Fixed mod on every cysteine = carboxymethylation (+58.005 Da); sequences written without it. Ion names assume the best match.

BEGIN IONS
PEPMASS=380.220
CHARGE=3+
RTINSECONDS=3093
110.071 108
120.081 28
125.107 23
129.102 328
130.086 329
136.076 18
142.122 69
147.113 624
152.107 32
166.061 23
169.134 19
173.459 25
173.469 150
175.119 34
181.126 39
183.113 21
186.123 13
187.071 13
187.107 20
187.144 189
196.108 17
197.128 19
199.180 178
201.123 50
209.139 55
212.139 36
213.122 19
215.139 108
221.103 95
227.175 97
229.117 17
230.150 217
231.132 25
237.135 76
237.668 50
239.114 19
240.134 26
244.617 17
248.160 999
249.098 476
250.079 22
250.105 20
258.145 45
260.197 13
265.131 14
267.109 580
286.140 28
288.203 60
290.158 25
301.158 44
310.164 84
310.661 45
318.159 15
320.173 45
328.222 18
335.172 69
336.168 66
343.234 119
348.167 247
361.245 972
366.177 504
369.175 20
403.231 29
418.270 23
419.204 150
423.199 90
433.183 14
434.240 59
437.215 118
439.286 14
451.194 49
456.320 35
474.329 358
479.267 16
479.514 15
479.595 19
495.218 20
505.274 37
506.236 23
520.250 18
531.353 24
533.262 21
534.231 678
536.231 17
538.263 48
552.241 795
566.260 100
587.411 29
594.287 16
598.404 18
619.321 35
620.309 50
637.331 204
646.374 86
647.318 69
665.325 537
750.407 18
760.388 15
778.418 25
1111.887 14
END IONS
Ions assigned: 147.113 -> y1, 248.160 -> y2, 361.245 -> y3, 181.126 -> y3^2, 474.329 -> y4, 237.668 -> y4^2, 587.411 -> y5, 267.109 -> b2, 366.177 -> b3, 437.215 -> b4, 552.241 -> b5, 665.325 -> b6, 129.102 -> y1-18, 130.086 -> y1-17, 230.150 -> y2-18, 231.132 -> y2-17, 343.234 -> y3-18, 456.320 -> y4-18, 249.098 -> b2-18, 348.167 -> b3-18, 419.204 -> b4-18, 534.231 -> b5-18, 647.318 -> b6-18, 239.114 -> a2, 637.331 -> a6, 187.071 -> internal AD, 187.144 -> internal LT-28, 197.128 -> internal LT-18, 199.180 -> internal LL-28, 201.123 -> internal DL-28, 209.139 -> internal HV-28, 215.139 -> internal LT, 227.175 -> internal LL, 229.117 -> internal DL, 237.135 -> internal HV, 286.140 -> internal VAD, 328.222 -> internal LLT, 423.199 -> internal HVAD, 110.071 -> imm H
Candidates, best first: {"EHVADLLLTK": "99%"}
Modifications: none; Chemical formula: C51H87N13O16; Calculated monoisotopic mass: 1137.6394 Da; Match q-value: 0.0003; Order not fixed by the main ion series: E1-H2

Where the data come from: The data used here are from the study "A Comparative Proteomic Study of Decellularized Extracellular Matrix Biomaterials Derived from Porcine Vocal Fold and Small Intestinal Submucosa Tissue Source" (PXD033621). organism=Sus scrofa. Experimental condition: material: vocal fold; treatment: native (not decellularized). Proteolysis: trypsin. Mass spectrometer: Orbitrap Fusion.